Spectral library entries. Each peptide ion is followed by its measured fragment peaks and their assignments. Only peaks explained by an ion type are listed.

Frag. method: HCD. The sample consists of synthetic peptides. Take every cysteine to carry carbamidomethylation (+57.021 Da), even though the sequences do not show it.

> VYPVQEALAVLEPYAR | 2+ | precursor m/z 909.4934
101.07 ... 3 (Q immonium);
136.08 ... 16 (Y immonium);
169.13 ... 33 (internal PV-CO);
175.12 ... 7 (y1);
197.13 ... 21 (internal PV);
228.13 ... 3 (internal VQ);
233.13 ... 3 (internal YP-CO);
235.14 ... 26 (a2);
258.11 ... 11 (internal QE);
261.12 ... 5 (internal YP);
263.14 ... 20 (b2);
325.19 ... 44 (internal PVQ);
329.15 ... 14 (internal QEA);
360.19 ... 12 (b3);
442.23 ... 5 (internal QEAL);
454.23 ... 27 (internal PVQE);
488.25 ... 2 (internal YPVQ);
489.25 ... 10 (y4-NH3);
506.27 ... 73 (y4);
525.27 ... 35 (internal PVQEA);
617.30 ... 5 (y5-H2O);
635.31 ... 34 (y5);
638.35 ... 19 (internal PVQEAL);
671.36 ... 15 (y12-H2O++);
716.36 ... 3 (b6);
748.40 ... 59 (y6);
778.43 ... 10 (y14++);
787.40 ... 3 (b7);
847.47 ... 65 (y7);
859.96 ... 8 (y15++);
900.48 ... 4 (b8);
918.50 ... 100 (y8);
971.52 ... 4 (b9);
1031.59 ... 67 (y9);
1102.63 ... 57 (y10);
1213.66 ... 4 (y11-H2O);
1231.67 ... 59 (y11);
1342.70 ... 11 (y12-NH3);
1359.72 ... 56 (y12);
1458.79 ... 15 (y13);
1555.85 ... 31 (y14)
Estimated probability: 99%

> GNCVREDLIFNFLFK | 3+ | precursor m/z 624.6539
120.08 ... 21 (F immonium);
129.10 ... 15 (y1-H2O);
147.11 ... 12 (y1);
155.05 ... 4 (b2-NH3);
172.07 ... 9 (b2);
233.16 ... 7 (internal IF-CO);
261.16 ... 6 (internal IF);
262.12 ... 5 (internal FN);
294.18 ... 12 (y2);
332.10 ... 8 (b3);
408.23 ... 10 (y6++);
409.19 ... 5 (internal FNF);
416.18 ... 5 (b7++);
464.20 ... 6 (b8-NH3++);
464.77 ... 5 (y7++);
472.72 ... 15 (b8++);
522.27 ... 4 (internal IFNF);
554.33 ... 9 (y4);
668.38 ... 24 (y5);
721.40 ... 9 (y11++);
721.90 ... 11 (y11++ 13C);
770.93 ... 17 (y12++);
798.41 ... 4 (y6-NH3);
814.32 ... 6 (b7-NH3);
815.44 ... 100 (y6);
831.34 ... 16 (b7);
850.95 ... 37 (y13++);
851.45 ... 54 (y13++ 13C);
927.40 ... 14 (b8-NH3);
928.53 ... 23 (y7);
944.42 ... 59 (b8);
1057.51 ... 12 (b9)
Estimated probability: 99%

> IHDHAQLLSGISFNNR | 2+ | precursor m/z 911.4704
253.09 ... 27 (internal HD);
366.18 ... 32 (b3);
574.27 ... 38 (b5);
637.30 ... 28 (y5);
728.88 ... 64 (y13++);
786.40 ... 62 (y14++);
807.41 ... 29 (y7);
815.42 ... 29 (b7);
854.93 ... 71 (y15++);
894.44 ... 100 (y8);
902.47 ... 38 (prec-H2O++);
902.97 ... 53 (prec-H2O++ 13C);
928.50 ... 39 (b8);
1007.52 ... 61 (y9);
1248.67 ... 66 (y11);
1319.71 ... 58 (y12)
Estimated probability: 99%

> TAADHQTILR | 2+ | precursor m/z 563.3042
101.07 ... 8 (Q immonium);
110.07 ... 39 (H immonium);
115.09 ... 4 (internal AA-CO);
143.08 ... 4 (internal AA);
145.10 ... 89 (a2);
158.09 ... 7 (y1-NH3);
173.09 ... 80 (b2);
175.12 ... 54 (y1);
225.10 ... 7 (internal DH-CO);
244.13 ... 7 (b3);
253.09 ... 17 (internal DH);
266.12 ... 11 (internal HQ);
271.18 ... 13 (y2-NH3);
288.20 ... 15 (y2);
324.13 ... 11 (internal ADH);
359.16 ... 5 (b4);
367.17 ... 8 (internal HQT);
375.22 ... 5 (y6-H2O++);
381.15 ... 5 (internal DHQ);
384.23 ... 79 (y6++);
395.17 ... 4 (internal AADH);
401.29 ... 16 (y3);
432.74 ... 6 (y7-H2O++);
433.23 ... 10 (y7-NH3++);
441.74 ... 27 (y7++);
452.19 ... 6 (internal ADHQ);
468.25 ... 17 (y8-H2O++);
477.26 ... 49 (y8++);
496.22 ... 11 (b5);
502.33 ... 67 (y4);
503.78 ... 8 (y9-H2O++);
504.27 ... 6 (y9-NH3++);
512.78 ... 33 (y9++);
554.30 ... 15 (prec-H2O++);
606.27 ... 5 (b6-H2O);
612.38 ... 15 (y5-H2O);
613.37 ... 14 (y5-NH3);
624.27 ... 10 (b6);
630.39 ... 100 (y5);
707.31 ... 5 (b7-H2O);
725.32 ... 7 (b7);
750.43 ... 4 (y6-NH3);
767.45 ... 87 (y6);
865.46 ... 4 (y7-NH3);
882.48 ... 40 (y7);
935.50 ... 4 (y8-H2O);
936.50 ... 5 (y8-H2O 13C);
953.52 ... 62 (y8);
1024.56 ... 5 (y9)
Estimated probability: 99%

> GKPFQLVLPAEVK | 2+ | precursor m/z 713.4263
129.10 ... 15 (y1-H2O);
130.09 ... 1 (y1-NH3);
147.11 ... 6 (y1);
169.10 ... 1 (b2-NH3);
186.12 ... 17 (b2);
217.13 ... 4 (internal PF-CO);
245.13 ... 7 (internal PF);
246.18 ... 15 (y2);
266.15 ... 1 (b3-NH3);
283.18 ... 2 (b3);
298.14 ... 2 (internal PAE);
373.19 ... 12 (internal PFQ);
375.22 ... 1 (y3);
397.21 ... 1 (internal PAEV);
413.22 ... 2 (b4-NH3);
430.25 ... 2 (b4);
486.27 ... 7 (internal PFQL);
489.80 ... 2 (y9-H2O++);
498.81 ... 2 (y9++);
541.28 ... 3 (b5-NH3);
543.31 ... 22 (y5);
558.30 ... 2 (b5);
572.34 ... 1 (y10++);
585.34 ... 8 (internal PFQLV);
590.84 ... 3 (b11++);
612.36 ... 3 (y11-NH3++);
620.87 ... 100 (y11++);
640.38 ... 1 (b12++);
654.36 ... 2 (b6-NH3);
656.40 ... 19 (y6);
671.39 ... 5 (b6);
684.92 ... 1 (y12++);
698.42 ... 7 (internal PFQLVL);
704.42 ... 2 (prec-H2O++);
755.47 ... 19 (y7);
770.46 ... 5 (b7);
868.55 ... 17 (y8);
883.54 ... 9 (b8);
979.58 ... 2 (y9-NH3);
996.61 ... 11 (y9);
1143.68 ... 6 (y10);
1180.67 ... 10 (b11);
1240.73 ... 22 (y11);
1279.74 ... 5 (b12)
Estimated probability: 99%

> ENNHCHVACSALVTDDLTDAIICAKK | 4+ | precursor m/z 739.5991
129.10 ... 11 (y1-H2O);
147.11 ... 8 (y1);
332.11 ... 23 (internal TDD);
396.65 ... 13 (b6++);
402.24 ... 10 (y7++);
446.18 ... 23 (b7++);
472.69 ... 9 (b8-H2O++);
481.70 ... 24 (b8++);
506.27 ... 23 (y4);
510.28 ... 23 (y9++);
561.71 ... 13 (b9++);
566.82 ... 9 (y10++);
596.23 ... 10 (b10-H2O++);
605.23 ... 9 (b10++);
619.36 ... 42 (y5);
631.74 ... 43 (b11-H2O++);
640.75 ... 52 (b11++);
679.96 ... 12 (b18+++);
688.28 ... 16 (b12-H2O++);
688.78 ... 17 (b12-NH3++);
697.29 ... 71 (b12++);
732.38 ... 20 (y13++);
732.44 ... 21 (y6);
732.87 ... 21 (y13++ 13C);
735.10 ... 44 (prec-H2O++++);
735.35 ... 100 (prec-NH3++++);
735.59 ... 58 (prec-NH3++++ 13C);
737.82 ... 13 (b13-H2O++);
746.83 ... 49 (b13++);
781.91 ... 25 (y14++);
792.28 ... 12 (b6);
797.35 ... 11 (b14++);
803.48 ... 30 (y7);
838.45 ... 25 (y15++);
854.86 ... 8 (b15++);
873.97 ... 14 (y16++);
903.36 ... 26 (b16-H2O++);
912.37 ... 79 (b16++);
917.48 ... 16 (y17++);
918.51 ... 54 (y8);
962.40 ... 8 (b8);
968.91 ... 12 (b17++);
997.50 ... 13 (y18++);
997.99 ... 18 (y18++ 13C);
1019.56 ... 53 (y9);
1033.02 ... 14 (y19++);
1112.47 ... 10 (b20++);
1463.74 ... 13 (y13)
Estimated probability: 99%